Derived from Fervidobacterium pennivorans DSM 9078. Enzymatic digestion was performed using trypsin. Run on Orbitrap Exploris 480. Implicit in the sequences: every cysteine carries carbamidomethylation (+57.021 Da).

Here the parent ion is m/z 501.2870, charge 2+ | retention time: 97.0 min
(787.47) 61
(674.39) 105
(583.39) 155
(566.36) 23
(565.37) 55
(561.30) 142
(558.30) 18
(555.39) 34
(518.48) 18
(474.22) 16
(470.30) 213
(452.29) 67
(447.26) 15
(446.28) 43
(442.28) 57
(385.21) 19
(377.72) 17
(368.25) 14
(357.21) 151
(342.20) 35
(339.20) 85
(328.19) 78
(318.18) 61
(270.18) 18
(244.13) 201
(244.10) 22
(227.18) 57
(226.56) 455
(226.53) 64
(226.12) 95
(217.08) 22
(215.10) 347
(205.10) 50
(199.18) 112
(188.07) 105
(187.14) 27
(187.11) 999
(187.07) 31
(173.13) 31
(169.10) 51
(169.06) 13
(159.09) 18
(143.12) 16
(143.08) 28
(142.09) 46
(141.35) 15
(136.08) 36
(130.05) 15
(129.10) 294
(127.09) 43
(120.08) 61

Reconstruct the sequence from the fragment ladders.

For the precursor at m/z 501.2870 in charge state 2+, the neutral mass is 1000.559 Da.

y ladder from the C-terminus, baseline water + proton = 19.018:
y1 205.10: +186.08 = W
y2 318.18: +113.08 = L/I
y3 446.28: +128.10 = K
y4 561.30: +115.02 = D
y5 674.39: +113.09 = L/I
y6 787.47: +113.08 = L/I
Intact peptide (MH+) less the final y ion: 214.10 = possibly D + V

We read the b series from the N-terminus, starting from a proton (1.007):
b2 215.10: +214.09 = possibly D + V
b3 328.19: +113.09 = L/I

Together the steps give <214.09>LLDKLW, with each open stretch written as its mass. I and L are not distinguished.

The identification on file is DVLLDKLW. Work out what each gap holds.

214.09 Da is DV, whose residues add up to 214.095.
Whole peptide: calculated 1000.559 Da, measured 1000.559.

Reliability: very strong
Peak annotations:
* 205.10 = y1
* 318.18 = y2
* 446.28 = y3
* 561.30 = y4
* 674.39 = y5
* 787.47 = y6
* 215.10 = b2
* 328.19 = b3
* 187.11 = a2
* 199.18 = int LL-CO
* 227.18 = int LL
* 244.13 = int DK
* 342.20 = int LLD
* 357.21 = int LDK
* 470.30 = int LLDK
* 159.09 = imm W